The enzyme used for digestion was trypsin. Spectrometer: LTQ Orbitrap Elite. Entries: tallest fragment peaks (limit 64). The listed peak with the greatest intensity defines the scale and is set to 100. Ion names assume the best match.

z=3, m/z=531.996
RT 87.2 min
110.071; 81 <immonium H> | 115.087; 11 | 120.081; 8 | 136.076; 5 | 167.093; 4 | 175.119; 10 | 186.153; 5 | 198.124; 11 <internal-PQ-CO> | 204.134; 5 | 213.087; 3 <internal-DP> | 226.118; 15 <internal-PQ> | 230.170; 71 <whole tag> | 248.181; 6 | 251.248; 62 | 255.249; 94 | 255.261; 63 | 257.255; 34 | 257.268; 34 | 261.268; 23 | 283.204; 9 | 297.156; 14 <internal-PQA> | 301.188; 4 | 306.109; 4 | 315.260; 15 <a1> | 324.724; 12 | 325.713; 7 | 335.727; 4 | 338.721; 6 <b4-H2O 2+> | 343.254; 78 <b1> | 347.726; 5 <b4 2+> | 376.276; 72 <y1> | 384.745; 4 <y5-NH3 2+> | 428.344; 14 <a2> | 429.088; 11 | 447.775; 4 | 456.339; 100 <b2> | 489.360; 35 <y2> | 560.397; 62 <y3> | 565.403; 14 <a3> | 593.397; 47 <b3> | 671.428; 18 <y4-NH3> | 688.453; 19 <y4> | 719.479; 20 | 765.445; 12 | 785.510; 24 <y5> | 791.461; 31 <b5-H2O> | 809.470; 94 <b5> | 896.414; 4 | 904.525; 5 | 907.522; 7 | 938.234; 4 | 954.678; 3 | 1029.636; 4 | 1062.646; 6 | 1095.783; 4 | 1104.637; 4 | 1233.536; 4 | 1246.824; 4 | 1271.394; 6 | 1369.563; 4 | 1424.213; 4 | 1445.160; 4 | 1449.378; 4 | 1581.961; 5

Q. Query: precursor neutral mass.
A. A neutral mass of 1592.966 Da follows from (m/z − 1.00728) × 3.

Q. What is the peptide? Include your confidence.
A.
1) (tmt)-LLHTDPQAIK(tmt) | almost certain